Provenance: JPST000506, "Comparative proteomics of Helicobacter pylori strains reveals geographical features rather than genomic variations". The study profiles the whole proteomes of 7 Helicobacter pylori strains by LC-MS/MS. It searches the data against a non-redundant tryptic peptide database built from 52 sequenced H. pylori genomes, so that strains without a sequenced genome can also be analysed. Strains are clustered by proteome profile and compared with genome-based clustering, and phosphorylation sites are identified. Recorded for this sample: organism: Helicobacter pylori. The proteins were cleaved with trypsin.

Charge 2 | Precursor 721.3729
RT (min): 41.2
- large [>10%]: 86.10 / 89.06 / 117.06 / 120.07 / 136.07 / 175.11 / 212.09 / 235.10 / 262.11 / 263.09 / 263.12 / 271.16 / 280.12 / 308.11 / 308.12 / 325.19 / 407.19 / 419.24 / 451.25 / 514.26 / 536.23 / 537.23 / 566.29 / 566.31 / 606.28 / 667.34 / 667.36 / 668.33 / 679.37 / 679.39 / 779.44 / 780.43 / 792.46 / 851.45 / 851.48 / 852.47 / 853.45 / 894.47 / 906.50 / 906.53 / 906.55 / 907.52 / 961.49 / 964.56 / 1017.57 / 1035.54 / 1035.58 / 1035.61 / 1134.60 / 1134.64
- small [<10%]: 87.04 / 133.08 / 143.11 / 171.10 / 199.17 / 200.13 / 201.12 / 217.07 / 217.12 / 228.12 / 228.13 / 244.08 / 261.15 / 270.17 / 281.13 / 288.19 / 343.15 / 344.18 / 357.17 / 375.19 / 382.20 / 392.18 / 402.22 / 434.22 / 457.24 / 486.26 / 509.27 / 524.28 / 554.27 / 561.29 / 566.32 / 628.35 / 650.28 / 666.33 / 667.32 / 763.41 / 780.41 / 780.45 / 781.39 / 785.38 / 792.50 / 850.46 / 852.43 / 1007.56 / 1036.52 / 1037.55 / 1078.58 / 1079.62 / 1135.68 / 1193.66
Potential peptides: {"(cam)-SYVENILFMLR": "70%", "none of these": "30%"}
Precursor neutral mass: 1440.731 Da
Interpreted peaks:
86.10 → immonium L/I
308.12 → b2
392.18 → internal YVE
402.22 → y3-NH3
407.19 → b3
419.24 → y3
536.23 → b4
566.31 → y4
650.28 → b5
679.39 → y5
906.53 → y7
1017.57 → y8-H2O
1035.58 → y8
1134.64 → y9